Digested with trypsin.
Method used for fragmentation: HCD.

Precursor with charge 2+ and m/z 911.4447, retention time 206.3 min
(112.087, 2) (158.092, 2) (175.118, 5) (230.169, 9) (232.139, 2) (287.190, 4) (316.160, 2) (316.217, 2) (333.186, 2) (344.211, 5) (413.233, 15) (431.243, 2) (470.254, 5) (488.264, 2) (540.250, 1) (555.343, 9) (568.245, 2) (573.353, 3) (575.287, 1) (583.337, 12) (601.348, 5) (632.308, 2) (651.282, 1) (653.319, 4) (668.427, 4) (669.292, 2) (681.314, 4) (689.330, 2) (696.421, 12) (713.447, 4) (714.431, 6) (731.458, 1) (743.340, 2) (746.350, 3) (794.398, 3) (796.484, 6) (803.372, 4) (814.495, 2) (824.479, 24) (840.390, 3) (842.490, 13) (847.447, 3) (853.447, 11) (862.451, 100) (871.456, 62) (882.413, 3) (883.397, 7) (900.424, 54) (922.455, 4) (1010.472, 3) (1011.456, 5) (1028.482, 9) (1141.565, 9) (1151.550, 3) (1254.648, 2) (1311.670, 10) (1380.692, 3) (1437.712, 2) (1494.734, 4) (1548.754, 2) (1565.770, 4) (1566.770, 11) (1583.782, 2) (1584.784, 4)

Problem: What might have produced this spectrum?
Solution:
1) (+229.16)-GGS(+79.97)GLLQPGGGGGGGATGR [0.99]

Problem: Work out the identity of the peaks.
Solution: prec-H3PO4 2+ = 862.451, y12 = 900.424, b7-H3PO4 = 824.479, b3-H3PO4 = 413.233, b5-H3PO4 = 583.337, b6-H3PO4 = 696.421, y16 = 1311.670, y14 = 1141.565, y13 = 1028.482, whole tag = 230.169, y12-NH3 = 883.397, b4-H3PO4 = 470.254, b2 = 344.211, y13-NH3 = 1011.456, y1 = 175.118, b7 = 922.455, b1 = 287.190, y11 = 803.372, b5 = 681.314, a5 = 653.319, b6 = 794.398, y10 = 746.350, y12-H2O = 882.413, y13-H2O = 1010.472, y17-H3PO4 = 1380.692, y15 = 1254.648, y9 = 689.330, y8 = 632.308, a2 = 316.217, y2 = 232.139, y1-NH3 = 158.092, y18-H3PO4 = 1437.712, imm R-NH3 = 112.087, y3-NH3 = 316.160, y3 = 333.186, y7 = 575.287

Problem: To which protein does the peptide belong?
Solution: Uncharacterized protein (CHLRE_08g372350v5, A8JEU9), residues 124 to 142.

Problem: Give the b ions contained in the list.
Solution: b1, b2, b5, b6 and b7.

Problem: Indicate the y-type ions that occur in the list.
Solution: y1, y2, y3, y7, y8, y9, y10, y11, y12, y13, y14, y15 and y16.